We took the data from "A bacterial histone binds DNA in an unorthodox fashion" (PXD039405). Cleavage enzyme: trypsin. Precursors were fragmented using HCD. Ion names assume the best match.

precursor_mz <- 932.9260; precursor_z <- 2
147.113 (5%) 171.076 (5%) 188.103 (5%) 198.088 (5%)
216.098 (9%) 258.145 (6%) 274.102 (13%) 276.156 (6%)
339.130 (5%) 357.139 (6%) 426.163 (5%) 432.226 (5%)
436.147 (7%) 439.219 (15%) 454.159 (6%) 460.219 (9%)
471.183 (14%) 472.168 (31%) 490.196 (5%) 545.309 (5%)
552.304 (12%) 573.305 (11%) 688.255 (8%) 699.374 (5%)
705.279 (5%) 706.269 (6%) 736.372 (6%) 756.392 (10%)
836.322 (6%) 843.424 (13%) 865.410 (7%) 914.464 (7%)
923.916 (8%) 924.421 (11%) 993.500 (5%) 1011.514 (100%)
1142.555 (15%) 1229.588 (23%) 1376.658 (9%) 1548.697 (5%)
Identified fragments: 147.113 -> y1 +K, 276.156 -> y2 +E, 439.219 -> y3 +Y, 552.304 -> y4 +L, 699.374 -> y5 +F, 756.392 -> y6 +G, 843.424 -> y7 +S, 914.464 -> y8 +A, 1011.514 -> y9 +P, 1142.555 -> y10 +M, 1229.588 -> y11 +S, 1376.658 -> y12 +F, 1548.697 -> y14 +GD, 216.098 -> b2 +QS, 258.145 -> y2-H2O, 993.500 -> y9-H2O, 198.088 -> b2-H2O, 357.139 -> b4-NH3, 471.183 -> b5-H2O, 472.168 -> b5-NH3, 705.279 -> b7-H2O, 706.269 -> b7-NH3, 836.322 -> b8-H2O, 188.103 -> a2, 923.916 -> precursor-H2O 2+, 274.102 -> internal TGD, 460.219 -> internal PASGF, 573.305 -> internal PASGFL, 924.421 -> precursor-H2O 2+ M+1
Peptide: QSTGDFSMPASGFLYEK
Chance of being right: 99%
Next best: none
Mods: none | Elemental formula: C83H121N19O28S | Monoisotopic mass: 1863.8349 Da | Backbone bonds with an ion: 14 of 16 | Neutral mass: 1863.837 Da | Order not fixed by the main ion series: Q1-S2, G4-D5